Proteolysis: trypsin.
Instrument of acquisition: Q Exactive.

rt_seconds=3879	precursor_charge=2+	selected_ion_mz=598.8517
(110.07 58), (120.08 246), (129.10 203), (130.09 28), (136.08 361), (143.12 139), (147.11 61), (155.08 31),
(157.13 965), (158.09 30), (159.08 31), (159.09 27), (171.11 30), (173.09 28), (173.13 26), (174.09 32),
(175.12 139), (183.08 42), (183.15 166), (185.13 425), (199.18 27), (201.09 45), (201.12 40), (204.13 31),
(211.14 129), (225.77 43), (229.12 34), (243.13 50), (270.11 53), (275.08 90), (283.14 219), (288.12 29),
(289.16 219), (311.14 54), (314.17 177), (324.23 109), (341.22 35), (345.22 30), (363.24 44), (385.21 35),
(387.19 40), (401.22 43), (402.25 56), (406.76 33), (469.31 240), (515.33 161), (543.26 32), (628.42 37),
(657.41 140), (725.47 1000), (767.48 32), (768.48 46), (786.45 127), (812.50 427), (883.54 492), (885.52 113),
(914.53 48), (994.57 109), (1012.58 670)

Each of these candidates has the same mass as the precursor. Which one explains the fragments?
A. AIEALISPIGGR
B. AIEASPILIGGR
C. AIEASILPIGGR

Answer: B, AIEASPILIGGR. Compare the matched b and y ions: 10 for A, 14 for B and 12 for C.

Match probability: 0.99
Peaks accounted for: IG-CO internal at 143.12, a2 at 157.13, y1-NH3 at 158.09, AS internal at 159.08, IG internal at 171.11, EA-CO internal at 173.09, y1 at 175.12, EA-H2O internal at 183.08, PI-CO internal at 183.15, b2 at 185.13, EA internal at 201.09, PI internal at 211.14, IE internal at 243.13, EAS-H2O internal at 270.11, EAS internal at 288.12, y3 at 289.16, b3 at 314.17, PIL internal at 324.23, LIGG internal at 341.22, y7²⁺ at 363.24, b4 at 385.21, y4 at 402.25, y8²⁺ at 406.76, y5 at 515.33, y6 at 628.42, y7 at 725.47, y8 at 812.50, y9 at 883.54, y10-H2O at 994.57, y10 at 1012.58